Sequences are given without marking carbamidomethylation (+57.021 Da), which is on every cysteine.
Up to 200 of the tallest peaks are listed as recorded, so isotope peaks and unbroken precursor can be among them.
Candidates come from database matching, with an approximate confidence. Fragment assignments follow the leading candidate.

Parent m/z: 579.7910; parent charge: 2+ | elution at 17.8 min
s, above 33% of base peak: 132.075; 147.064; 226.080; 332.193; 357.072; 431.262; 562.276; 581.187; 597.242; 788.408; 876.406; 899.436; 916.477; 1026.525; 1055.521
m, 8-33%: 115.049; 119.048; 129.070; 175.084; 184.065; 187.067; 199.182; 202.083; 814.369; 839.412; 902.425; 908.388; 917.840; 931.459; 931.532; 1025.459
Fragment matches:
  332.193 y(3)
  431.262 y(4)
  788.408 y(7)
  916.477 y(8)
  899.436 y(8)-NH3
  1026.525 y(9)-H2O
  226.080 b(2)-NH3
Best match: NQQDELVNAK
Chance of being right: 0.90
Modified residues: none | Error: -0.2 ppm | Share of listed intensity explained: 37% | Bond coverage: 4 of 9 | Precursor neutral mass: 1157.567 Da

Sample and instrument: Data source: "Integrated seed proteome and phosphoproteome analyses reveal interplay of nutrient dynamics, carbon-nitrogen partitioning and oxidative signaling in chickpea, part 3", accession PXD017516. Source organism: Cicer arietinum. The proteins underwent trypsin digestion. Instrument for these spectra: TripleTOF 6600.